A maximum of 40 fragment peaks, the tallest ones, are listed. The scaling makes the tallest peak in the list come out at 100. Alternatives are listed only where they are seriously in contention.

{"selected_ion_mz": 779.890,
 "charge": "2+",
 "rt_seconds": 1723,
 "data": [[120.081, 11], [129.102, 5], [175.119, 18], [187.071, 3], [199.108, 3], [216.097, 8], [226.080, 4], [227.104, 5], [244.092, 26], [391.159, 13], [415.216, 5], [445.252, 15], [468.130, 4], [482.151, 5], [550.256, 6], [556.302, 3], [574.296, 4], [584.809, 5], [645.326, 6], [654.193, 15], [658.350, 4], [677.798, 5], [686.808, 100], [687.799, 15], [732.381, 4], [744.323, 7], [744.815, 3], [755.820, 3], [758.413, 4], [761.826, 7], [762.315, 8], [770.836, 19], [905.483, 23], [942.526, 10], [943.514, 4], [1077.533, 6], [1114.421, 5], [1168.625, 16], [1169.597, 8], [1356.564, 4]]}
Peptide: NEFPEPIKLDKND (probable, 90%)
Theoretical neutral mass: 1557.7675 Da | Matched intensity: 24% | Backbone bonds with an ion: 4 of 12 | Residues whose order the peaks leave open: N1-E2, P4-E5, P6-I7, K8-D13
Explained peaks: 120.081 is imm F, 216.097 is a_2, 226.080 is b_2-H2O, 244.092 is b_2, 391.159 is b_3, 584.809 is y_10(2+), 658.350 is y_11(2+), 732.381 is y_6, 942.526 is y_8, 1168.625 is y_10

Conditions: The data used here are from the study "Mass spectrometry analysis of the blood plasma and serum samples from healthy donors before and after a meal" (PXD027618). This one is from Homo sapiens. Healthy donors gave serum before a meal and 3, 5, 7 and 9 h after a meal to follow how microbiota-derived (non-human) peptides in the bloodstream change over time after food intake. Serum peptidomes were searched against a combined human and human-microbiota protein database. Sample details: material: blood serum; clinical group: healthy; extract: endogenous peptides (below 10 kDa ultrafiltrate, C18 desalted). Note that the peptides were measured with no protease digestion. Instrument of acquisition: Q Exactive HF.